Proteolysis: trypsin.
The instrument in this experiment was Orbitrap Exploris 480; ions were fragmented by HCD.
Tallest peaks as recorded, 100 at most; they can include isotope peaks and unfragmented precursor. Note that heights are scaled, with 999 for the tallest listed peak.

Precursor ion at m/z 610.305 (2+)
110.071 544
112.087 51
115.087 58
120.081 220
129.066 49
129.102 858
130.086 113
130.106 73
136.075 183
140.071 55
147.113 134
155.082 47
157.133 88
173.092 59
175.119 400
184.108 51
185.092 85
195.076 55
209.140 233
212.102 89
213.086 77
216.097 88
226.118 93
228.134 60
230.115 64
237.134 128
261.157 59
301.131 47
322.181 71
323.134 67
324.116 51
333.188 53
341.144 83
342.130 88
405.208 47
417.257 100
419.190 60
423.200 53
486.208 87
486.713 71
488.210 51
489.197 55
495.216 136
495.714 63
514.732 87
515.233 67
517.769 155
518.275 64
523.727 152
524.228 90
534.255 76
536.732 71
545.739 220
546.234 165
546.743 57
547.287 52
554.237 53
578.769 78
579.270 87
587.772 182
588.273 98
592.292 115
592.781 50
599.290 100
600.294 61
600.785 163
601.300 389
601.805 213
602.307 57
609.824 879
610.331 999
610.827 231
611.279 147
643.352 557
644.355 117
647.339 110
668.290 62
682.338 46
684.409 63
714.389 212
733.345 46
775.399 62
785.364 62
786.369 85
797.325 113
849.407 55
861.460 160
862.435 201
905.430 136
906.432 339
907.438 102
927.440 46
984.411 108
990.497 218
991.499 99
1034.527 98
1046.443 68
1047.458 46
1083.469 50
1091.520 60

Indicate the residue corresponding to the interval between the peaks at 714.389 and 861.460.
The spacing of 147.071 matches phenylalanine (F), whose residue mass is 147.068.

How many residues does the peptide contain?
11 amino acid residues.

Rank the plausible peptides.
QTEFAPEGGKR, probability 0.99

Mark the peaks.
m/z 112.087: immonium R-NH3
m/z 120.081: immonium F
m/z 175.119: y1
m/z 212.102: b2-H2O
m/z 213.086: b2-NH3
m/z 230.115: b2
m/z 322.181: y6++
m/z 341.144: b3-H2O
m/z 342.130: b3-NH3
m/z 417.257: y4
m/z 488.210: b4-H2O
m/z 489.197: b4-NH3
m/z 514.732: b10-NH3++
m/z 515.233: b10-NH3++ M+1
m/z 601.300: precursor-H2O++
m/z 601.805: precursor-H2O++ M+1
m/z 602.307: precursor-H2O++ M+2
m/z 643.352: y6
m/z 644.355: y6 M+1
m/z 714.389: y7
m/z 861.460: y8
m/z 990.497: y9
m/z 991.499: y9 M+1